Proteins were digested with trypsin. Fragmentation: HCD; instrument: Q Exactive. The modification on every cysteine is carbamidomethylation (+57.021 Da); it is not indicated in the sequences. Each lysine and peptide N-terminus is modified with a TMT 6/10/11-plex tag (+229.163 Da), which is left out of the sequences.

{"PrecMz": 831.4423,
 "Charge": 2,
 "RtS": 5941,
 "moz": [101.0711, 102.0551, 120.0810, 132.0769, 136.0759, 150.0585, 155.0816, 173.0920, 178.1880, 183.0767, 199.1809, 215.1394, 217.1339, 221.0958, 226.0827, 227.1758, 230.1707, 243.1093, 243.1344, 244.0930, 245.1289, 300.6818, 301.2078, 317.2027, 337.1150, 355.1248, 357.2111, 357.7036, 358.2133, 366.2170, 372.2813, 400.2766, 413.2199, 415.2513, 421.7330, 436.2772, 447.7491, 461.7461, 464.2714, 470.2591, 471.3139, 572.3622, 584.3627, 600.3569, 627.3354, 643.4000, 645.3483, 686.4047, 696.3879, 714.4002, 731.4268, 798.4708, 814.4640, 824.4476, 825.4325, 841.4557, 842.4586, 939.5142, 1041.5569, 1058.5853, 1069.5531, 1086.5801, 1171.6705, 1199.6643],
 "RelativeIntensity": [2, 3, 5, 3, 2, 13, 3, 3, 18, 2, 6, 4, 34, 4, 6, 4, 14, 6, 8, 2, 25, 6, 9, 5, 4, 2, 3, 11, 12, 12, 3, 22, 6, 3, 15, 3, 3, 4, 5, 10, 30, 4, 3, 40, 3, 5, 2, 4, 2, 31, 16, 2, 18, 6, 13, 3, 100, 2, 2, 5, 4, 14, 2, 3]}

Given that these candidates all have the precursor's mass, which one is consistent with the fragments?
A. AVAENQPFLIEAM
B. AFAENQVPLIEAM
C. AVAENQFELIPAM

The answer is A.

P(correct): 99%
Peak annotations:
101.0711  immonium Q
102.0551  immonium E
120.0810  immonium F
150.0585  y1
199.1809  int. LI-CO
215.1394  int. IE-CO
217.1339  int. PF-CO
221.0958  y2
226.0827  int. EN-H2O
227.1758  int. LI
230.1707  whole tag
243.1093  int. NQ
243.1344  int. IE
244.0930  int. EN
245.1289  int. PF
301.2078  b1
358.2133  int. PFL
372.2813  a2
400.2766  b2
471.3139  b3
572.3622  a4
600.3569  b4
686.4047  a5
696.3879  b5-H2O
714.4002  b5
814.4640  a6
824.4476  b6-H2O
825.4325  b6-NH3
842.4586  b6
939.5142  b7
1058.5853  a8
1069.5531  b8-NH3
1086.5801  b8
1171.6705  a9
1199.6643  b9